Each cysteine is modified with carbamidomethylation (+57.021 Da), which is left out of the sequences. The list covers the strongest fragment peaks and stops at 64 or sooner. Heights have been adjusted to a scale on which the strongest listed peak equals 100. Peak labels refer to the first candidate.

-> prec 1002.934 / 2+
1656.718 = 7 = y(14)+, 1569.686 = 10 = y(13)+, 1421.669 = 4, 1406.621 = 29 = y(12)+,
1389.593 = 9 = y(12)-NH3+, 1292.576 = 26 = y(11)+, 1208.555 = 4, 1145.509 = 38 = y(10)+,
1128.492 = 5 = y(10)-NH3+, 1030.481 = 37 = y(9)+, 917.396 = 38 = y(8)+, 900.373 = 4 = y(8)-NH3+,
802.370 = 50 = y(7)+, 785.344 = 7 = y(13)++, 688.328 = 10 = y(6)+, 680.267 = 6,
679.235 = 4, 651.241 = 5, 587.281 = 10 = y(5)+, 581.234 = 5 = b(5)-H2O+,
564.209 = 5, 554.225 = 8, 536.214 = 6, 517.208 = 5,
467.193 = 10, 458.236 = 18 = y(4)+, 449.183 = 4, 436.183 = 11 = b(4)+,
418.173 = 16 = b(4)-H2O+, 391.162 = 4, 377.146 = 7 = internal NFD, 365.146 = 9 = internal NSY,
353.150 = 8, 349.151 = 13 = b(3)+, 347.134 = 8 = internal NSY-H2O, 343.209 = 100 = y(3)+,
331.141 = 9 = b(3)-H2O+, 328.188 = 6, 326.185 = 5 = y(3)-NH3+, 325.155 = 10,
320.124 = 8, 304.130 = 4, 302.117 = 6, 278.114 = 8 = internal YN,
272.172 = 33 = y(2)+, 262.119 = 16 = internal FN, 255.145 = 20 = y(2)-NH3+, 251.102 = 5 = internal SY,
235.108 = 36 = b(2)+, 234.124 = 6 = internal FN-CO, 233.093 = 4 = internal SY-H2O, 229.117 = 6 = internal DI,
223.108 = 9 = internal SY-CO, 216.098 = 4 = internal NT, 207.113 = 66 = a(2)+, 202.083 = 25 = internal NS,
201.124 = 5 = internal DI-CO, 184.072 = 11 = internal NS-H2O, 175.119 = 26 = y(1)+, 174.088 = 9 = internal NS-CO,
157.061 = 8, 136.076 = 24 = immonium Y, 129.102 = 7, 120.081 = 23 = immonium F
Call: SFNSYNFDIDNTEDAPR, probability 0.99
Elemental formula: C86H121N23O33
Theoretical neutral mass: 2003.8497 Da
Share of listed intensity explained: 87%
Cleavages seen: 15 of 16
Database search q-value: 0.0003
Species: Treponema denticola
Neutral mass: 2003.853 Da
Order not fixed by the main ion series: S1-F2

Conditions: Organism: Treponema denticola ATCC 35405. Conditions of this sample: strain: ATCC 35405. Digestion enzyme: trypsin. Measured on Q Exactive (HCD).